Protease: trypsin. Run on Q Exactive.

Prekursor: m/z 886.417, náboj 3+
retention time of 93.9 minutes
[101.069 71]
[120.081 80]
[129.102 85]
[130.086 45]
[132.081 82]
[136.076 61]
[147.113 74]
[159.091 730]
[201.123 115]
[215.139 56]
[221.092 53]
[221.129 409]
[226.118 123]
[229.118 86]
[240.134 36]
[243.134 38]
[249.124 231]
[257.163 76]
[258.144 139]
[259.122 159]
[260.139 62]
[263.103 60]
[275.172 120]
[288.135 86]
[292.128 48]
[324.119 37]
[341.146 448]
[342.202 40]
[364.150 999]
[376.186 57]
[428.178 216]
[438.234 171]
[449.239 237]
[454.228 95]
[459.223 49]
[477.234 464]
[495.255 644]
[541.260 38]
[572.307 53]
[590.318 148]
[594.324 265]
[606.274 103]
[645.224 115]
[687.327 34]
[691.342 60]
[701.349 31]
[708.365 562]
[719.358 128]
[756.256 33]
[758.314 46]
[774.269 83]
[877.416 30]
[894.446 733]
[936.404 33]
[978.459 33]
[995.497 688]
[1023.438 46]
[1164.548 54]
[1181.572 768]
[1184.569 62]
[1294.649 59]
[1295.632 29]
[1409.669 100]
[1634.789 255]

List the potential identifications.
  TFDIIEGC[Carbamidomethyl]SPQDLWTWNVGYQK (99%)

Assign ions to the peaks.
120.081 = imm(F), 129.102 = y_1-H2O, 130.086 = y_1-NH3, 136.076 = imm(Y), 147.113 = y_1, 159.091 = imm(W), 201.123 = internal DI-CO, 215.139 = internal IE-CO, 221.092 = internal GY, 221.129 = a_2, 226.118 = internal PQ, 229.118 = internal DI, 243.134 = internal IE, 249.124 = b_2, 257.163 = y_2-H2O, 258.144 = y_2-NH3, 260.139 = internal WT-CO, 263.103 = internal FD, 275.172 = y_2, 288.135 = internal WT, 292.128 = internal YQ, 341.146 = internal PQD, 342.202 = internal DII, 364.150 = b_3, 376.186 = internal FDI, 428.178 = internal SPQD, 438.234 = y_3, 449.239 = a_4, 454.228 = internal PQDL, 459.223 = b_4-H2O, 477.234 = b_4, 495.255 = y_4, 572.307 = b_5-H2O, 590.318 = b_5, 594.324 = y_5, 691.342 = y_6-NH3, 701.349 = b_6-H2O, 708.365 = y_6, 719.358 = b_6, 877.416 = y_7-NH3, 894.446 = y_7, 936.404 = b_8, 978.459 = y_8-NH3, 995.497 = y_8, 1023.438 = b_9, 1164.548 = y_9-NH3, 1181.572 = y_9, 1294.649 = y_10, 1409.669 = y_11, 1634.789 = y_13

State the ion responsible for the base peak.
m/z 364.150 = b_3; the first 3 residues (TFD), charge 1+.